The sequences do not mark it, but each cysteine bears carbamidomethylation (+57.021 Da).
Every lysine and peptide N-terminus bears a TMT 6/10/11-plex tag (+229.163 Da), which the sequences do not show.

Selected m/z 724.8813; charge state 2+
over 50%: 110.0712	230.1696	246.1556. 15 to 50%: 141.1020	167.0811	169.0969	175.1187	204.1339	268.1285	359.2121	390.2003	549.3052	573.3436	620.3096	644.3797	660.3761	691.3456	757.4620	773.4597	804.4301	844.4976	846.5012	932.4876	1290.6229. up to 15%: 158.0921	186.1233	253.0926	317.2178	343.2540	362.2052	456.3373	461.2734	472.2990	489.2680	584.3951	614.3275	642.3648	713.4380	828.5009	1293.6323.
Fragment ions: 175.1187: y1 +R, 246.1556: y2 +A, 390.2003: b1 +C, 489.2680: b2 +V, 620.3096: b3 +M, 691.3456: b4 +A, 804.4301: b5 +L, 932.4876: b6 +Q, 158.0921: y1-NH3, 362.2052: a1, 461.2734: a2, 230.1696: cleaved tag
Ranking:
1) CVMALQVGDAR 99%
PTMs: only the fixed ones | Monoisotopic mass: 1447.7478 Da | Precursor mass error: +0.1 ppm | Bond coverage: 8 of 10 | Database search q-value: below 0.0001 | Observed mass: 1447.748 Da | Order not shown by the fragments: V7-D9

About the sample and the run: The sample originates from Drosophila melanogaster. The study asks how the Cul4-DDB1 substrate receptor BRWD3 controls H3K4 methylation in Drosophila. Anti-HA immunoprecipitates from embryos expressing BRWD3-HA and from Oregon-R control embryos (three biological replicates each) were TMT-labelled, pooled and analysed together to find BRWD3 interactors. Digestion enzyme: trypsin. The instrument in this experiment was Orbitrap Fusion; ions were fragmented by HCD.